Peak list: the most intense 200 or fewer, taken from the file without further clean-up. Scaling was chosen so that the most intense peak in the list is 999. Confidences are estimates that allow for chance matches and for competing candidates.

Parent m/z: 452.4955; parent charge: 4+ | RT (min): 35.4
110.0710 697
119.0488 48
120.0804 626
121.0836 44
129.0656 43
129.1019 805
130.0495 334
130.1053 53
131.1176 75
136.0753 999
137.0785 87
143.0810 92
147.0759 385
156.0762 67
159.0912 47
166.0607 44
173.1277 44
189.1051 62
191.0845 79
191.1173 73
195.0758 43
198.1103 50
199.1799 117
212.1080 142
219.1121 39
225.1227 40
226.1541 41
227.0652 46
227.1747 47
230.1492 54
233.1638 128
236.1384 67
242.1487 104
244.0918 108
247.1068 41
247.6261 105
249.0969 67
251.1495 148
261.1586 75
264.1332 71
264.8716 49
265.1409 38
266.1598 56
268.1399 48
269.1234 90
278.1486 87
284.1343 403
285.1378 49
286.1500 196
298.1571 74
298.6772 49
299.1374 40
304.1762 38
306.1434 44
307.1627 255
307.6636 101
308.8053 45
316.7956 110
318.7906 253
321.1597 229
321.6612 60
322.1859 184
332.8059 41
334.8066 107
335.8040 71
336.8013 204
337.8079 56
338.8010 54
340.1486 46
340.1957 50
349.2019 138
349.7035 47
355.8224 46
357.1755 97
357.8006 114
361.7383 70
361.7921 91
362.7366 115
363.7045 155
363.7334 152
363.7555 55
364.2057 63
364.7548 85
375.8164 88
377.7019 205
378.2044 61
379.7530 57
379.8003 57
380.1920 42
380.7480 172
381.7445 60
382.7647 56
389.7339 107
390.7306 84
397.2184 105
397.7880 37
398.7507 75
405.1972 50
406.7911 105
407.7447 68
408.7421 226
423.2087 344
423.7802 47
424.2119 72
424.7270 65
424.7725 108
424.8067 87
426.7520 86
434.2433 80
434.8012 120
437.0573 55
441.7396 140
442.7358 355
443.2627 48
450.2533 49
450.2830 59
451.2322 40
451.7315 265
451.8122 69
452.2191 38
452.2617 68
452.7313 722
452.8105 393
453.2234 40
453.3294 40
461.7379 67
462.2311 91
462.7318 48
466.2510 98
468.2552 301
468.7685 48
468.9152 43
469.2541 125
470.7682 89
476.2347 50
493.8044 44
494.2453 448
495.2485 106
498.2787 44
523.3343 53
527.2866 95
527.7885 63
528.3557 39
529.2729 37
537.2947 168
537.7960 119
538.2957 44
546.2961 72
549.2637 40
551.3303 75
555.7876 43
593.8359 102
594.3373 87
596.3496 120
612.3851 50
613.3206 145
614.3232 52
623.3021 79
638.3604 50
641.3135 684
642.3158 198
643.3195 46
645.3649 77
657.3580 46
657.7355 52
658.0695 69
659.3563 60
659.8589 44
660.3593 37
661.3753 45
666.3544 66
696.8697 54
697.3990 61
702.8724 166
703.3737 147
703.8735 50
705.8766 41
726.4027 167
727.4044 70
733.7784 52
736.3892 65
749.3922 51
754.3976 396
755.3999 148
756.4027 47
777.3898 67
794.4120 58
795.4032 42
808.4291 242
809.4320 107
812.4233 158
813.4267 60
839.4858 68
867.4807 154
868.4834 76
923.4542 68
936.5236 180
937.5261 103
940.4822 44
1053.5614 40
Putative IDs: {"ERHAFILQDTKALHQ": 0.98}
Elemental formula: C80H127N25O23
Theoretical neutral mass: 1805.9537 Da
Bonds covered: 13 of 14
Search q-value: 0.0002
Protein match: Complement C2 (C2, P06681)
Protein positions: 433-447
Taxon: Homo sapiens
Order not shown by the fragments: E1-R2
Explained peaks:
147.08,y(1)
284.13,y(2)
397.22,y(3)
468.26,y(4)
596.35,y(5)
298.68,y(5)^2+
697.40,y(6)
349.20,y(6)^2+
812.42,y(7)
940.48,y(8)
1053.56,y(9)
527.29,y(9)^2+
657.36,y(11)^2+
286.15,b(2)
423.21,b(3)
212.11,b(3)^2+
494.25,b(4)
247.63,b(4)^2+
641.31,b(5)
321.16,b(5)^2+
754.40,b(6)
377.70,b(6)^2+
867.48,b(7)
434.24,b(7)^2+
555.79,b(9)^2+
705.88,b(12)^2+
129.07,y(1)-H2O
130.05,y(1)-NH3
380.19,y(3)-NH3
340.20,y(6)-H2O^2+
794.41,y(7)-H2O
795.40,y(7)-NH3
923.45,y(8)-NH3
461.74,y(8)-H2O^2+
462.23,y(8)-NH3^2+
268.14,b(2)-H2O
269.12,b(2)-NH3
405.20,b(3)-H2O
476.23,b(4)-H2O
623.30,b(5)-H2O
736.39,b(6)-H2O
696.87,b(12)-H2O^2+
466.25,a(4)
613.32,a(5)
726.40,a(6)
839.49,a(7)
191.12,int AF-CO
199.18,int IL-CO
219.11,int AF
227.17,int IL
230.15,int TK
233.16,int FI-CO
242.15,int LQ
244.09,int QD
251.15,int LH
261.16,int FI
322.19,int ALH
357.18,int LQD
450.28,int KALH
469.25,int HAFI
110.07,imm H
120.08,imm F
121.08,imm F M+1
285.14,y(2) M+1
321.66,b(5)^2+ M+1
349.70,y(6)^2+ M+1
378.20,b(6)^2+ M+1
424.21,b(3) M+1
462.73,y(8)-NH3^2+ M+1
495.25,b(4) M+1
527.79,y(9)^2+ M+1
614.32,a(5) M+1
642.32,b(5) M+1
643.32,b(5) M+2
727.40,a(6) M+1
755.40,b(6) M+1
756.40,b(6) M+2
813.43,y(7) M+1
868.48,b(7) M+1
Probably mixed in: NPKGQYYSMLHKYVNRKE (5+, m/z 451.83): y(4) 546.30, y(5) 645.36, y(6) 808.43, y(7) 936.52

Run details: The sample derives from Homo sapiens. Experimental condition: material: tumor tissue; clinical group: clear cell renal cell carcinoma; extract: HLA class II peptides (Tü39 and L243 immunoprecipitation). Protease treatment was omitted before the peptides were measured. MS2 spectra: HCD, acquired on LTQ Orbitrap.